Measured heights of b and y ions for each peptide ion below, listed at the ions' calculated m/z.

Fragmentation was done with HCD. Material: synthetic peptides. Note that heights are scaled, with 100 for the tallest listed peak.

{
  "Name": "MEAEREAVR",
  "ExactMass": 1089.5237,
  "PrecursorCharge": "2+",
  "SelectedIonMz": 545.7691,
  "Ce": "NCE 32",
  "msms": [[175.119, 82, "y1"], [261.090, 24, "b2"], [274.187, 8, "y2"], [315.688, 31, "y5^2+"], [332.127, 7, "b3"], [345.224, 18, "y3"], [415.728, 100, "y7^2+"], [474.267, 14, "y4"], [480.249, 9, "y8^2+"], [617.271, 7, "b5"], [817.351, 14, "b7"], [916.419, 44, "b8"]]
}

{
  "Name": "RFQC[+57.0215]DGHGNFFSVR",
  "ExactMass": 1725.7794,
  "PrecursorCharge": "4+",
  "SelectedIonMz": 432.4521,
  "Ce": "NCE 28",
  "msms": [[175.119, 18, "y1"], [181.113, 2, "y3^2+"], [216.621, 2, "b3^2+"], [254.648, 2, "y4^2+"], [274.187, 10, "y2"], [301.129, 1, "b7^3+"], [304.177, 8, "b2"], [361.219, 100, "y3"], [432.235, 79, "b3"], [451.190, 7, "b7^2+"], [479.701, 11, "b8^2+"], [482.243, 2, "y8^2+"], [508.288, 15, "y4"], [536.723, 67, "b9^2+"], [568.268, 3, "y10^2+"], [610.257, 33, "b10^2+"], [648.283, 4, "y11^2+"], [655.356, 1, "y5"], [707.293, 4, "b5"], [764.314, 3, "b6"], [826.421, 2, "y7"]]
}

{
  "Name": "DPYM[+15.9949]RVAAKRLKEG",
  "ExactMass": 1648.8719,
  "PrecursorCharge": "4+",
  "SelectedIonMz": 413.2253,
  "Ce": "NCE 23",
  "msms": [[213.087, 6, "b2"], [340.147, 1, "b5^2+"], [376.150, 1, "b3"], [376.572, 4, "y10^3+"], [401.251, 2, "y7^2+"], [402.213, 1, "b10^3+"], [425.584, 20, "y11^3+"], [436.769, 5, "y8^2+"], [479.938, 100, "y12^3+"], [486.303, 1, "y9^2+"], [512.289, 30, "y13^3+"], [523.186, 1, "b4"], [525.621, 2, "b13^3+"]]
}

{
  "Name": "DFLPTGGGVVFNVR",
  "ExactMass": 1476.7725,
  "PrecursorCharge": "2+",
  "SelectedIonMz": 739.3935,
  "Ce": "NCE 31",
  "msms": [[175.119, 4, "y1"], [263.103, 51, "b2"], [274.187, 1, "y2"], [376.187, 6, "b3"], [388.230, 4, "y3"], [452.754, 1, "y9^2+"], [503.277, 3, "y10^2+"], [535.299, 11, "y4"], [551.804, 100, "y11^2+"], [608.346, 13, "y12^2+"], [634.367, 16, "y5"], [733.436, 4, "y6"], [745.352, 1, "b8"], [790.457, 7, "y7"], [844.420, 1, "b9"], [847.478, 12, "y8"], [904.500, 41, "y9"], [1005.548, 27, "y10"], [1102.600, 94, "y11"], [1215.684, 1, "y12"]]
}